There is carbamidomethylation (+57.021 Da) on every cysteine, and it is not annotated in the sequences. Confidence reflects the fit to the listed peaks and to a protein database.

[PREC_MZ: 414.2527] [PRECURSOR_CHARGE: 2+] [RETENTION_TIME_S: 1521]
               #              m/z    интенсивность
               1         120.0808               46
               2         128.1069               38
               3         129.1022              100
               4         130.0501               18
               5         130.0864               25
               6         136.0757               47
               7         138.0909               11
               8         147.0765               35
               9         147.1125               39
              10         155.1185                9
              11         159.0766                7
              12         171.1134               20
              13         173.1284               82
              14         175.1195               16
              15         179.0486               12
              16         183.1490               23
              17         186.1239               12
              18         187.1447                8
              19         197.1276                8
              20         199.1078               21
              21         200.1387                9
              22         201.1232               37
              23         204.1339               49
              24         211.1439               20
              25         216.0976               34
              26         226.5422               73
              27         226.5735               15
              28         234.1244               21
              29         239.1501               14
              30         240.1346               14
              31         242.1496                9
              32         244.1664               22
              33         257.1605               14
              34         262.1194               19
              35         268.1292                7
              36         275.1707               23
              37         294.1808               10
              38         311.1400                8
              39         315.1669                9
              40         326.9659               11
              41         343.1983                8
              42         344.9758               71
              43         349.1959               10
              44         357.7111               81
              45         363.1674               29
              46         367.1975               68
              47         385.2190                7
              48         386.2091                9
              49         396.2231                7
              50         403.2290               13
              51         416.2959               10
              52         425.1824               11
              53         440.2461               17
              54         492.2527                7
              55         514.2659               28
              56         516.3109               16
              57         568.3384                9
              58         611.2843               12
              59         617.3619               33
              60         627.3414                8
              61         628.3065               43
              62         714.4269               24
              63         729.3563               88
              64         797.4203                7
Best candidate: LPTIQKQ (99%)
PTMs: none
Chemical formula: C37H66N10O11
Monoisotopic mass: 826.4913 Da
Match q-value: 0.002
From protein: Fibronectin type-III domain-containing protein (Ferpe_1845, H9UEF3)
Neutral mass: 826.491 Da
Cleavage: one end was not made by the enzyme
Residues the ladder does not order: none
Matched peaks: 357.7111 y6++, 147.0765 y1, 617.3619 y5, 183.1490 a2, 275.1707 y2, 211.1439 b2, 130.0501 y1-NH3, 516.3109 y4, 257.1605 y2-H2O, 403.2290 y3, 294.1808 b3-H2O, 349.1959 y6-NH3++, 385.2190 y3-H2O

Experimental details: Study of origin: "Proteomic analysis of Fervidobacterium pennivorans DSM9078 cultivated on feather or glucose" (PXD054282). Species: Fervidobacterium pennivorans DSM 9078. Experimental condition: strain: DSM 9078; genome: CP003260. enzyme=trypsin. Mass spectrometer used: Orbitrap Exploris 480.